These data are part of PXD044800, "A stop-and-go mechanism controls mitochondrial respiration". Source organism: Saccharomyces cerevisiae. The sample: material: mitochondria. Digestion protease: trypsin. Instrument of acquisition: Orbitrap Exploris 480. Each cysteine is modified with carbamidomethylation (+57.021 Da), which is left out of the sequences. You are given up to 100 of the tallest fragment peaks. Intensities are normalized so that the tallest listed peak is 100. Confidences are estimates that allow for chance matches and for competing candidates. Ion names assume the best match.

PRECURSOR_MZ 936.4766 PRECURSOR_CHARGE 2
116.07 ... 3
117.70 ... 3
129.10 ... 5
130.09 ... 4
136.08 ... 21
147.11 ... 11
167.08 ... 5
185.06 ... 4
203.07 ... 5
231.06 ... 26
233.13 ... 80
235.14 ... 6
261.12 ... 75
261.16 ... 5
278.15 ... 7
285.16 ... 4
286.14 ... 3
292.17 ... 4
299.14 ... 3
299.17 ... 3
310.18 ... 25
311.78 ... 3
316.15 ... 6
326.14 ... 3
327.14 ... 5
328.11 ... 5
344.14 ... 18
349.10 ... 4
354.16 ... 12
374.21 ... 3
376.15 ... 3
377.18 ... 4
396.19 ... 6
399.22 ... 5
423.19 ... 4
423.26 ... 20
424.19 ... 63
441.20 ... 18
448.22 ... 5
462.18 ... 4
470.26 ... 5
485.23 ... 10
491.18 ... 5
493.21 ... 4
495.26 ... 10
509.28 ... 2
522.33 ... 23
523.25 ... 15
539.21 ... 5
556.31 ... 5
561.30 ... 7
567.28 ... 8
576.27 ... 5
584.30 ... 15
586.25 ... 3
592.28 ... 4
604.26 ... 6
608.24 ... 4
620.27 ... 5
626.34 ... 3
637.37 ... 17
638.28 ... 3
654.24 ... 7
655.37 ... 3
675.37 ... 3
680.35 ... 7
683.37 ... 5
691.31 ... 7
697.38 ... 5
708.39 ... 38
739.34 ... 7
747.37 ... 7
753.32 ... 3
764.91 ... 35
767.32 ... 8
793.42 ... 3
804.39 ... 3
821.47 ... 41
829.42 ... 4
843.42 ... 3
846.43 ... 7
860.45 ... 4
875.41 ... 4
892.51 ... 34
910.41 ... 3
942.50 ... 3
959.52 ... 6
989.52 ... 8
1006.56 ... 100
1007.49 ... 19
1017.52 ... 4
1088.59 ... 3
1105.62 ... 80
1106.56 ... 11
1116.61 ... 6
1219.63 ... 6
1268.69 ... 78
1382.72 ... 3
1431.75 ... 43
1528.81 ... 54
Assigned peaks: 1006.56 = y9 | 233.13 = int(PY-CO) | 1105.62 = y10 | 1268.69 = y11 | 261.12 = int(PY) | 424.19 = int(PYY) | 1528.81 = y13 | 1431.75 = y12 | 821.47 = y7 | 708.39 = y6 | 764.91 = y13(2+) | 892.51 = y8 | 231.06 = b2 | 310.18 = y2 | 522.33 = y4 | 136.08 = imm. Y | 423.26 = y3 | 344.14 = b3 | 441.20 = b4 | 523.25 = int(PYYV) | 147.11 = y1 | 989.52 = y9-NH3 | 767.32 = b6 | 604.26 = b5 | 316.15 = a3 | 129.10 = y1-H2O | 203.07 = a2 | 448.22 = int(YVNA) | 399.22 = int(LADV) | 327.14 = int(YY) | 130.09 = y1-NH3 | 292.17 = y2-H2O | 285.16 = int(VNA) | 377.18 = int(YVN) | 1088.59 = y10-NH3 | 299.14 = int(YY-CO) | 326.14 = b3-H2O | 374.21 = int(LPY) | 586.25 = b5-H2O | 626.34 = y11-NH3(2+)
Leading candidate: DDLPYYVNALADVLYK (99%)
Modified residues: none | Chemical formula: C88H130N18O27 | Precursor error: +1.8 ppm | Share of listed intensity explained: 74% | Bond coverage: 13 of 15 | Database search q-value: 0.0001 | Organism: Saccharomyces cerevisiae | Residues the ladder does not order: A11-D12